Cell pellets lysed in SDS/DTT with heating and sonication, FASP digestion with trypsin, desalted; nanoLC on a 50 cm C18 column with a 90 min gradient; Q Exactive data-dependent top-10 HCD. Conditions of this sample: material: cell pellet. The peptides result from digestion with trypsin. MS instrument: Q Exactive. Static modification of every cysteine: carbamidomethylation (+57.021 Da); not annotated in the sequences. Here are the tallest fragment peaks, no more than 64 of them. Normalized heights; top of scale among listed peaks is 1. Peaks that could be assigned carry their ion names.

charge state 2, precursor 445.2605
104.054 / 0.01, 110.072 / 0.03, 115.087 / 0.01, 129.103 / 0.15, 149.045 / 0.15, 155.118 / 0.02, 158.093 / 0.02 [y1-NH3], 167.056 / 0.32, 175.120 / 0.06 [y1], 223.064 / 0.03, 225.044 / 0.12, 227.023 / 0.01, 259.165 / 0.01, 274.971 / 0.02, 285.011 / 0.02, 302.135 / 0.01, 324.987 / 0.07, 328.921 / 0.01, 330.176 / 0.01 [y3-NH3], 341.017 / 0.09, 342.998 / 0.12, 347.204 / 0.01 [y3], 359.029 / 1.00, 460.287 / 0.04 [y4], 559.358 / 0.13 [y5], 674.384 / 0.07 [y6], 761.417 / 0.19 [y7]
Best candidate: KSDVLTAR
Match probability: 99%
Molecular formula: C37H68N12O13 | Monoisotopic mass: 888.5029 Da | Precursor error: +4.0 ppm | Share of listed intensity explained: 20% | Protein match: Uncharacterized protein (HMPREF9195_00429, A0AA87NTM1) | Neutral mass: 888.506 Da | Order not fixed by the main ion series: T6-A7